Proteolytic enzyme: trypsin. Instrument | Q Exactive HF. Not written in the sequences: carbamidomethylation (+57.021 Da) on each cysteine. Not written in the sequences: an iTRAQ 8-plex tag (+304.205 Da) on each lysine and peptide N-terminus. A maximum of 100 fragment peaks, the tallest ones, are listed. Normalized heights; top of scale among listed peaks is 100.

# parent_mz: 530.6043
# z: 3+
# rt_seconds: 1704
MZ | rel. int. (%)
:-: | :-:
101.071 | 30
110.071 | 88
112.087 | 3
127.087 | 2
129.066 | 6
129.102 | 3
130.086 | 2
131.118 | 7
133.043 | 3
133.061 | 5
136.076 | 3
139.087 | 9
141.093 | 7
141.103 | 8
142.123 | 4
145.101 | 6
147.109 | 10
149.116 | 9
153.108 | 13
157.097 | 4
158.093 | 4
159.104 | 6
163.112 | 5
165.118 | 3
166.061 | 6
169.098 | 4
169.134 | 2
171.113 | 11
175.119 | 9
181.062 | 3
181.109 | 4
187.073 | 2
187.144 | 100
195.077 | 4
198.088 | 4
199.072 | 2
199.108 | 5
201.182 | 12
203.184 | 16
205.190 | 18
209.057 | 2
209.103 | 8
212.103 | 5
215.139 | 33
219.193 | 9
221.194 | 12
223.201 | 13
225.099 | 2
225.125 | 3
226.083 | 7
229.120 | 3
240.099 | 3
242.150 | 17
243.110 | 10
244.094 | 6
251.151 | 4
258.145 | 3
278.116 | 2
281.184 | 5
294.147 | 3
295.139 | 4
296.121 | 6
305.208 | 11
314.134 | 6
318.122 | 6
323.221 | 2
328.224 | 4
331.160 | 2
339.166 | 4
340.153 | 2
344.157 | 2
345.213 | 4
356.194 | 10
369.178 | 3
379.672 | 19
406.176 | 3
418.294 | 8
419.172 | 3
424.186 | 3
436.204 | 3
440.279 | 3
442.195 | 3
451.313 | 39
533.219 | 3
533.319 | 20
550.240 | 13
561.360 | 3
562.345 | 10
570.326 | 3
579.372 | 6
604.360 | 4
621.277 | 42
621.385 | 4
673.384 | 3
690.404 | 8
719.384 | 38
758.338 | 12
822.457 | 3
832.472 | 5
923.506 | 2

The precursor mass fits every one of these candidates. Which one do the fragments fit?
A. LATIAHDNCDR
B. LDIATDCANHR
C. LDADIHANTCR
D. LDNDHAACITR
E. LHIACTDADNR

C

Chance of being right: 0.99
Labelled peaks:
110.071,Imm-H
112.087,Imm-R-NH3
133.043,Imm-C(cam)
158.093,y1-NH3
175.119,y1
318.122,y2-NH3
379.672,y6^2
418.294,b1
419.172,y3-NH3
533.219,y4-NH3
533.319,b2
550.240,y4
604.360,b3
621.277,y5
719.384,b4
758.338,y6
832.472,b5